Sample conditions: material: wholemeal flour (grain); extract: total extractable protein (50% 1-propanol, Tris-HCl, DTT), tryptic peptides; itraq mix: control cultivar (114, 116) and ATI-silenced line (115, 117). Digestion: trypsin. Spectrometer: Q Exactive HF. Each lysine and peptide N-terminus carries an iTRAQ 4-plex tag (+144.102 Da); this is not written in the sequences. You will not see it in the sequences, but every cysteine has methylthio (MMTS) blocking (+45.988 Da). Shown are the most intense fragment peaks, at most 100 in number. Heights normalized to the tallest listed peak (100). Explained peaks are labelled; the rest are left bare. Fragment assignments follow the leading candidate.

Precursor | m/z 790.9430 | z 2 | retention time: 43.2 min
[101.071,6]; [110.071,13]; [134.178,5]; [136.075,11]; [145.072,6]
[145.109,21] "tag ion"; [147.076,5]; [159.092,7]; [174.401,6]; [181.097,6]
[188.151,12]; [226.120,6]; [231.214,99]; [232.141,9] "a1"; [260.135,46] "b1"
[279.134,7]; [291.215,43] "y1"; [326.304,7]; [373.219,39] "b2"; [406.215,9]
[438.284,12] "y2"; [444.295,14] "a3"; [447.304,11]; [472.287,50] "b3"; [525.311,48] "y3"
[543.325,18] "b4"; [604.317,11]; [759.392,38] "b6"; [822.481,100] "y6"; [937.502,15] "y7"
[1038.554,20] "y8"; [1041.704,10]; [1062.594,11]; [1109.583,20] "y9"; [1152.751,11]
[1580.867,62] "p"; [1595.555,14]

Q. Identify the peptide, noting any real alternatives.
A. DLVATDPTVSFK
Assignment confidence: 0.99
Next best: none close

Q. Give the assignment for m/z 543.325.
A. Identity of m/z 543.325: b4 - the first 4 residues (DLVA), charge 1+.

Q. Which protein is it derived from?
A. chitinase (TRITD_2Av1G295880, A0A9R1PA38, Triticum turgidum), residues 225 to 236 (shared; other genes: 9).

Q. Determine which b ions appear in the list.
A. b1, b2, b3, b4 and b6.